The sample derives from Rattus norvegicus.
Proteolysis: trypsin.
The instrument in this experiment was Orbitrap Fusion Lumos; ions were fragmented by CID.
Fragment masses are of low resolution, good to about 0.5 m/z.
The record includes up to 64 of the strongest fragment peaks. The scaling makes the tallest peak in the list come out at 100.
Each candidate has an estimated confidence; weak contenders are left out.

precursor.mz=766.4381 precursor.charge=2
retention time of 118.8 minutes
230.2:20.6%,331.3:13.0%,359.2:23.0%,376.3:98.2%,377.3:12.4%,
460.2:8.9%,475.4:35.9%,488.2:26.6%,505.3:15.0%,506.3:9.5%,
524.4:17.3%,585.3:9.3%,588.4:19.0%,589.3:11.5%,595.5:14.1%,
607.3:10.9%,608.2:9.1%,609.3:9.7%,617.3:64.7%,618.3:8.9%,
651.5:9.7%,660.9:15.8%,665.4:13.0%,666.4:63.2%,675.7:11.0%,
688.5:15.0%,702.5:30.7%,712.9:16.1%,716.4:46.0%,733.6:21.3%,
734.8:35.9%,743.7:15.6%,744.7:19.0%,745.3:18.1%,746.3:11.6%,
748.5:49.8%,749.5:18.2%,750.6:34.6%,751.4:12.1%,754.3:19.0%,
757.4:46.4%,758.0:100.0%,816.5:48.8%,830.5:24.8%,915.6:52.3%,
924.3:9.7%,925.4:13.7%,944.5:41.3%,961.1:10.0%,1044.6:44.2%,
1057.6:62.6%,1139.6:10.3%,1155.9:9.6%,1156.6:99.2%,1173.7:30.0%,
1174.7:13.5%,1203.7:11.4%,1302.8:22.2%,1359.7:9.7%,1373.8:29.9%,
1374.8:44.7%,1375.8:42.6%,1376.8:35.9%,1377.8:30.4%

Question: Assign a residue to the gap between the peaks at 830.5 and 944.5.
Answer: A gap of 114.0 fits asparagine (N), residue mass 114.0.

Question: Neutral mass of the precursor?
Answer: The value is 1530.862 Da, the product of (m/z − 1.00728) and 2.

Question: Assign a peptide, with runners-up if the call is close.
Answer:
1. (+229.16)-EEEVNNLVK(+229.16) - 0.99

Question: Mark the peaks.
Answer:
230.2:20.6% [unassigned],331.3:13.0% [a1],359.2:23.0% [b1],376.3:98.2% [y1],377.3:12.4% [y1 iso1],
460.2:8.9% [a2],475.4:35.9% [y2],488.2:26.6% [b2],505.3:15.0% [unassigned],506.3:9.5% [unassigned],
524.4:17.3% [unassigned],585.3:9.3% [unassigned],588.4:19.0% [y3],589.3:11.5% [unassigned],595.5:14.1% [unassigned],
607.3:10.9% [unassigned],608.2:9.1% [unassigned],609.3:9.7% [unassigned],617.3:64.7% [b3],618.3:8.9% [b3 iso1],
651.5:9.7% [unassigned],660.9:15.8% [unassigned],665.4:13.0% [unassigned],666.4:63.2% [unassigned],675.7:11.0% [unassigned],
688.5:15.0% [unassigned],702.5:30.7% [y4],712.9:16.1% [unassigned],716.4:46.0% [b4],733.6:21.3% [unassigned],
734.8:35.9% [unassigned],743.7:15.6% [unassigned],744.7:19.0% [unassigned],745.3:18.1% [unassigned],746.3:11.6% [unassigned],
748.5:49.8% [unassigned],749.5:18.2% [unassigned],750.6:34.6% [unassigned],751.4:12.1% [unassigned],754.3:19.0% [unassigned],
757.4:46.4% [p-H2O²⁺],758.0:100.0% [unassigned],816.5:48.8% [y5],830.5:24.8% [b5],915.6:52.3% [y6],
924.3:9.7% [unassigned],925.4:13.7% [unassigned],944.5:41.3% [b6],961.1:10.0% [unassigned],1044.6:44.2% [y7],
1057.6:62.6% [b7],1139.6:10.3% [b8-NH3],1155.9:9.6% [unassigned],1156.6:99.2% [b8],1173.7:30.0% [y8],
1174.7:13.5% [y8 iso1],1203.7:11.4% [unassigned],1302.8:22.2% [unassigned],1359.7:9.7% [unassigned],1373.8:29.9% [unassigned],
1374.8:44.7% [unassigned],1375.8:42.6% [unassigned],1376.8:35.9% [unassigned],1377.8:30.4% [unassigned]